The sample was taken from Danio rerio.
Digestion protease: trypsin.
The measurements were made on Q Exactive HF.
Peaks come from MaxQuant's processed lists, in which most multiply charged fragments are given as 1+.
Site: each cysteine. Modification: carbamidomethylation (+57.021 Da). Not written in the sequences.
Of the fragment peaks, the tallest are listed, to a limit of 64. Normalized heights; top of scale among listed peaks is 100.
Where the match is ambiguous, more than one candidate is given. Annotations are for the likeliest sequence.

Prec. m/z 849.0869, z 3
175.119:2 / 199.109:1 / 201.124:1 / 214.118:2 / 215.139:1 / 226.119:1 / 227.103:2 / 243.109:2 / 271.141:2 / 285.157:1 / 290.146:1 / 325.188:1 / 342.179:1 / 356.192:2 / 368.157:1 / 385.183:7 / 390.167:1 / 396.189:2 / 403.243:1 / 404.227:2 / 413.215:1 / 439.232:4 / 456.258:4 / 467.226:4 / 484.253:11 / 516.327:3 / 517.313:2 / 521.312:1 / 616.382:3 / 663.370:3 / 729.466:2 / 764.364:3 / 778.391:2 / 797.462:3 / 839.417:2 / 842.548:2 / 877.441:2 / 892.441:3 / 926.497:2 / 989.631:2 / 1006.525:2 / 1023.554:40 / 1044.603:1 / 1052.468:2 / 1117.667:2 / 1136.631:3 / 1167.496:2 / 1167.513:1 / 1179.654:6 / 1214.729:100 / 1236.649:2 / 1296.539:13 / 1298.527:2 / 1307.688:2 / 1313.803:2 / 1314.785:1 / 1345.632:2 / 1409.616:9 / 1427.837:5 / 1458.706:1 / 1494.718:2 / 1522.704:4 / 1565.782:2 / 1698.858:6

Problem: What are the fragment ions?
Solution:
| m/z | ion |
|---|---|
| 521.31 | y(4) |
| 797.46 | y(6) |
| 926.50 | y(7) |
| 1023.55 | y(8) |
| 1136.63 | y(9) |
| 403.24 | b(3) |
| 516.33 | b(4) |
| 663.37 | b(5) |
| 778.39 | b(6) |
| 892.44 | b(7) |
| 1052.47 | b(8) |
| 1167.50 | b(9) |
| 1296.54 | b(10) |
| 1409.62 | b(11) |
| 1522.70 | b(12) |
| 1006.53 | y(8)-NH3 |
| 1345.63 | b(11)-CH4SO |
| 1458.71 | b(12)-CH4SO |
| 1494.72 | a(12) |
| 390.17 | internal-PEY |
| 764.36 | internal-PEYLNF |

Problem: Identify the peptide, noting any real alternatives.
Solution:
1) RVFIM[Oxidation]DNCDELIPEYLNFIK (0.99)

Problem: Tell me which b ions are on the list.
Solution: b3, b4, b5, b6, b7, b8, b9, b10, b11 and b12.

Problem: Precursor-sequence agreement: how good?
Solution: Theory gives m/z 849.0870; the error is then -0.2 ppm.